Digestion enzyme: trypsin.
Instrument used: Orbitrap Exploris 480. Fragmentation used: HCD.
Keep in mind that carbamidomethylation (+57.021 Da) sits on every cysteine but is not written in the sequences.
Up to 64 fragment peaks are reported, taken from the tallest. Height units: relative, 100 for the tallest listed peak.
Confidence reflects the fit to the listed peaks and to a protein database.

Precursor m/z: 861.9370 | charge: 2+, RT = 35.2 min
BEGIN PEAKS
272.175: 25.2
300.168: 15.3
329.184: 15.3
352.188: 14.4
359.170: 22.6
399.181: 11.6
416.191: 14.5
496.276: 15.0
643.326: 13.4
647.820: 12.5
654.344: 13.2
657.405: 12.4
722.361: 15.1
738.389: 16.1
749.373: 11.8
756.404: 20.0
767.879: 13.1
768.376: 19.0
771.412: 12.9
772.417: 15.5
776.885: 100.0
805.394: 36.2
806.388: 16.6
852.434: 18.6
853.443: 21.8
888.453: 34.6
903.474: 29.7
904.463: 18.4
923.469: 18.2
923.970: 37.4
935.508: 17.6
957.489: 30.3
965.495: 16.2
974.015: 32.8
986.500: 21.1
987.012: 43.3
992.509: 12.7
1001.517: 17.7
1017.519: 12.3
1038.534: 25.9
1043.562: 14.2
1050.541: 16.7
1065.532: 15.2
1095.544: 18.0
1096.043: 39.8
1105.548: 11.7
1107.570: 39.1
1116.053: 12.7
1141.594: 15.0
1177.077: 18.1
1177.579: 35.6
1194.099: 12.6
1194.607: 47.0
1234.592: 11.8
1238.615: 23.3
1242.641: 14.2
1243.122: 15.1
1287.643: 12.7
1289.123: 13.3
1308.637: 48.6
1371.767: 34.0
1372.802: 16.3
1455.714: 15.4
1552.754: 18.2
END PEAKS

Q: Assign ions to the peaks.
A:
359.170 int PFN
657.405 y5
767.879 y13-18(2+)
768.376 y13-17(2+)
776.885 y13(2+)
903.474 y7
1050.541 y8
1107.570 y9
1177.579 y10-17
1194.607 y10
1308.637 y11
1455.714 y12
1552.754 y13

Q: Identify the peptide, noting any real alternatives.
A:
#1 AVPFNSGFMDQLLQR (99%)